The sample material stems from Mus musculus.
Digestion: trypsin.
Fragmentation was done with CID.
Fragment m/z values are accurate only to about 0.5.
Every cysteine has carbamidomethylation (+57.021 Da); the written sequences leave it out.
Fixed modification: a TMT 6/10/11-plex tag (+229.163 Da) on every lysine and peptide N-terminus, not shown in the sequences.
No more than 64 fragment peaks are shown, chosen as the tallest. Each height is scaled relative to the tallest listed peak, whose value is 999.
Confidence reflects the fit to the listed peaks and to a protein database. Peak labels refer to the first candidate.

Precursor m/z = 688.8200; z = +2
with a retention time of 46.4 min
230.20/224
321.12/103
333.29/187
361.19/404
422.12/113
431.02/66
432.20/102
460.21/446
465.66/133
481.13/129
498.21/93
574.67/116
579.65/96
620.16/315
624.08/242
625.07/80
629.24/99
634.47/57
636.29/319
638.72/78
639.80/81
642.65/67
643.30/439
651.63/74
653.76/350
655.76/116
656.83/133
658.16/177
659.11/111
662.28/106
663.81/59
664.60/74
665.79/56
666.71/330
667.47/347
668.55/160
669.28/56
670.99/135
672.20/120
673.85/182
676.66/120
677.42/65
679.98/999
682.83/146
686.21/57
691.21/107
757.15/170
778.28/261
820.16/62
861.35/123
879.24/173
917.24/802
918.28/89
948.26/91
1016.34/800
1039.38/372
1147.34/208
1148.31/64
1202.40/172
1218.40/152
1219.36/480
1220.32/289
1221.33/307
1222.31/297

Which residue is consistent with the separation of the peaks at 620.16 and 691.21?
Delta = 71.05; match: alanine (A) (residue mass 71.04).

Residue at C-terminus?
The residue is arginine (R).

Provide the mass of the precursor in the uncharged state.
(m/z − 1.00728) × 2 = 1375.625 Da.

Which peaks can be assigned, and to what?
y3 +CYR 498.21, y5 +ST 686.21, y6 +A 757.15, y7 +C 917.24, y8 +V 1016.34, b1 +M 361.19, b2 +V 460.21, b3 +C 620.16, b4 +A 691.21, b5 +S 778.28, b6 +T 879.24, b7 +C 1039.38, b8 +Y 1202.40, y2-NH3 321.12, y3-NH3 481.13, y5-NH3 669.28, b6-H2O 861.35, a2 432.20, p-H2O^2+ 679.98, y7 13C 918.28

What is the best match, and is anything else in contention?
MVCASTCYR (0.99)